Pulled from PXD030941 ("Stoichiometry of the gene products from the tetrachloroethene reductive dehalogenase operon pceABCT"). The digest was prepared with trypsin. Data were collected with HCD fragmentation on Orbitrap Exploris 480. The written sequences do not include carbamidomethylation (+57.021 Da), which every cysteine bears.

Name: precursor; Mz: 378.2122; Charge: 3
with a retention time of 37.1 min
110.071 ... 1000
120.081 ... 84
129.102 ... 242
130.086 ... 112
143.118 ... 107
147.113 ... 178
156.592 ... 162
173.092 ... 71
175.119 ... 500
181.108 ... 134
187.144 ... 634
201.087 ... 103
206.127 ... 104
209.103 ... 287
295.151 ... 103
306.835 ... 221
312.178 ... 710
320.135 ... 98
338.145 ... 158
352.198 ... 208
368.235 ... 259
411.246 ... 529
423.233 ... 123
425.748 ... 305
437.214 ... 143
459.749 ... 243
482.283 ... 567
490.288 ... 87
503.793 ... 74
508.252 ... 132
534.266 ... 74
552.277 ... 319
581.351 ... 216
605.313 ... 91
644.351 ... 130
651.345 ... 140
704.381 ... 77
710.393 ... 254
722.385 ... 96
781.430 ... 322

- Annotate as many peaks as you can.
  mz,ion
110.071,Imm-H
156.592,y_2++
173.092,internal AE-CO
175.119,y_1
181.108,internal HA-CO
187.144,a_2
201.087,internal AE
206.127,y_3++
209.103,internal HA
295.151,y_2-NH3
306.835,y_8+++
312.178,y_2
320.135,internal HAE-H2O
338.145,internal HAE
352.198,b_3
411.246,y_3
423.233,b_4
437.214,internal HAEV
459.749,y_8++
482.283,y_4
534.266,b_5-H2O
552.277,b_5
581.351,y_5
651.345,b_6
710.393,y_6
722.385,b_7
781.430,y_7

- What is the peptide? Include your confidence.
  {"TLHAEVAVHR": "99%"}